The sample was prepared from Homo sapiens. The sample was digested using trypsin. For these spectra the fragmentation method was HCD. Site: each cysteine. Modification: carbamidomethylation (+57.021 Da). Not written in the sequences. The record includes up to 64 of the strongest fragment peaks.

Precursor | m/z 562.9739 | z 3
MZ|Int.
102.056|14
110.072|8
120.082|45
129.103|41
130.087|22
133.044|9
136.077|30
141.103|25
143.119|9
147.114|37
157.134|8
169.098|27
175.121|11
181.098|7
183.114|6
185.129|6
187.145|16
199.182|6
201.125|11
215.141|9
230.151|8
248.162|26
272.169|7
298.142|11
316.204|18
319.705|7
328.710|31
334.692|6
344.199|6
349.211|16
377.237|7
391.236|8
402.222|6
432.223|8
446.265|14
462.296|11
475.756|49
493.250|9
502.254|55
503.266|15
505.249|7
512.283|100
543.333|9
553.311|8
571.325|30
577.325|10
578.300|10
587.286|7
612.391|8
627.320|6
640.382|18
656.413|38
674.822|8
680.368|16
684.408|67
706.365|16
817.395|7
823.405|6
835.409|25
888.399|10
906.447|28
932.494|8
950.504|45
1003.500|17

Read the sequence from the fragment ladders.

A neutral mass of 1685.900 Da follows from the precursor at m/z 562.9739 with charge 3+.

Reading from the C-terminal end, the y series starts at water plus a proton (19.018):
y1 147.114: +128.096 = K
y2 248.162: +101.048 = T
y3 349.211: +101.049 = T
y4 462.296: +113.085 = L/I
y5 577.325: +115.029 = D
y6 706.365: +129.040 = perhaps E
y7 835.409: +129.044 = E
y8 906.447: +71.038 = A
y9 1003.500: +97.053 = P
Last y -> MH+ (whole peptide): 683.41 = a gap of unknown composition

We read the b series from the N-terminus, starting from a proton (1.007):
b2 185.129: +184.122 = maybe A + L/I; order not shown
b(n) 571.325: +386.196 = a gap of unknown composition
b(n) 684.408: +113.083 = L/I

These steps get as far as (184.122 Da)(386.196 Da)LPAE(129.040 Da)DLTTK, leaving the gaps open. Mass does not tell L from I, so L stands for either.

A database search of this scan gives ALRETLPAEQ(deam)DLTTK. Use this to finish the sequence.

The gap of 184.122 is AL, calculated 184.121.
The gap of 386.196 is RET, calculated 386.191.
The gap of 129.040 is Q(deam), calculated 129.043.
Its calculated mass is 1685.884 Da, and the precursor gives 1685.900.

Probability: 0.99
Explained peaks: 102.06 (immonium E); 129.10 (y1-H2O); 130.09 (y1-NH3); 147.11 (y1); 157.13 (a2); 185.13 (b2); 230.15 (y2-H2O); 248.16 (y2); 298.14 (int PAE); 349.21 (y3); 391.24 (b7++); 462.30 (y4); 493.25 (y9-H2O++); 502.25 (y9++); 553.31 (b5-H2O); 571.33 (b5); 577.33 (y5); 656.41 (a6); 684.41 (b6); 706.37 (y6); 817.40 (y7-H2O); 835.41 (y7); 906.45 (y8); 1003.50 (y9)